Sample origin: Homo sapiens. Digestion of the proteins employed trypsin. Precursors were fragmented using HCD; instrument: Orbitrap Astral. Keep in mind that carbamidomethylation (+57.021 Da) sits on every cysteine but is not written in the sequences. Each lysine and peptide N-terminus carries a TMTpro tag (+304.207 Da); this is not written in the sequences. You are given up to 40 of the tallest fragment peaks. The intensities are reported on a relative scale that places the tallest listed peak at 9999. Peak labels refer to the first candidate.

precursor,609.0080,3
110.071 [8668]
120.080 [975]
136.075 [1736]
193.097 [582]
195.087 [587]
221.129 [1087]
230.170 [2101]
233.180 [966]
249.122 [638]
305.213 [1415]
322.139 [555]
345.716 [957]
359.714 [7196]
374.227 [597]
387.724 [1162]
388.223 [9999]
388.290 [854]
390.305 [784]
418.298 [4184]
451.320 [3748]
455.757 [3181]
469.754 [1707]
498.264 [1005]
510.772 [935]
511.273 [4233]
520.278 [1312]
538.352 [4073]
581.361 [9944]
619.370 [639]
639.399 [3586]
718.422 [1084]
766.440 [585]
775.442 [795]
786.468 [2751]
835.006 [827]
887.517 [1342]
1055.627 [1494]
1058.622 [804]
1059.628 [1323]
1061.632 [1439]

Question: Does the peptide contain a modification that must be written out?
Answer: None to report.

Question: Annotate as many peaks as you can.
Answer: 451.320 y1 +K; 538.352 y2 +S; 639.399 y3 +T; 786.468 y4 +F; 887.517 y5 +T; 418.298 b1 +I; 581.361 b2 +Y; 718.422 b3 +H; 359.714 b3^2; 775.442 b4 +G; 388.223 b4^2; 469.754 b5^2 +Y; 520.278 b6^2 +T; 511.273 b6-H2O^2; 390.305 a1; 195.087 int HG; 221.129 int TF-CO; 249.122 int TF; 322.139 int GYT; 110.071 Imm-H; 120.080 Imm-F; 136.075 Imm-Y; 305.213 whole tag

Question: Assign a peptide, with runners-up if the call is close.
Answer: IYHGYTFTSK (almost certain)